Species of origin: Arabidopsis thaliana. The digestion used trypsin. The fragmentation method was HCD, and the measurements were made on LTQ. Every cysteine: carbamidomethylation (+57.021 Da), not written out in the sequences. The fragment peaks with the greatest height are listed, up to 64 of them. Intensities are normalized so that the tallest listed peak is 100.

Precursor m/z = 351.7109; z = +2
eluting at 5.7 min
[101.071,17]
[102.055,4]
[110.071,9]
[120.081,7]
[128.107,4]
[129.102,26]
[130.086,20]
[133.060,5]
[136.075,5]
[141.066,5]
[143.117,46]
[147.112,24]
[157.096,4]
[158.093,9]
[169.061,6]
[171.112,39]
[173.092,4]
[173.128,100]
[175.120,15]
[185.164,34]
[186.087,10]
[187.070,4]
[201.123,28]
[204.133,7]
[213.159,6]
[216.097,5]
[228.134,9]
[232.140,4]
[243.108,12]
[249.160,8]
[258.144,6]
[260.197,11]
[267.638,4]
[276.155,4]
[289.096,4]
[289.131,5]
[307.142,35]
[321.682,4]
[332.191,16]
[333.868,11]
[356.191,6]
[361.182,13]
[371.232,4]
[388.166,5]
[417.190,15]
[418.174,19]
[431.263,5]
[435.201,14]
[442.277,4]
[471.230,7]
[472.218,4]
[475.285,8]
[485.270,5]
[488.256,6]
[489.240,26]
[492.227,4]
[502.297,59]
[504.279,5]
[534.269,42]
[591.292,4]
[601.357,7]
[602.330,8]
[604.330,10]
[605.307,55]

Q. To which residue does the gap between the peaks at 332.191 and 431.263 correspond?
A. Subtraction gives 99.072, which matches the residue mass of valine (V) (99.068).

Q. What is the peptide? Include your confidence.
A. {"TVAVGQK": "firm"}

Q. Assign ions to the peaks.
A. imm. Q at 101.071, y1-H2O at 129.102, y1-NH3 at 130.086, y1 at 147.112, a2 at 173.128, b2 at 201.123, int AVG at 228.134, y2-NH3 at 258.144, y3 at 332.191, int AVGQ at 356.191, b4 at 371.232, y4 at 431.263, y5-NH3 at 485.270, y5 at 502.297

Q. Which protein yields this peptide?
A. 26S proteasome non-ATPase regulatory subunit 6 homolog (RPN7, Q93Y35), residues 129 to 135.

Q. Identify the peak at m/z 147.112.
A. Peak at m/z 147.112, assigned y1: the last residue (K), charge 1+.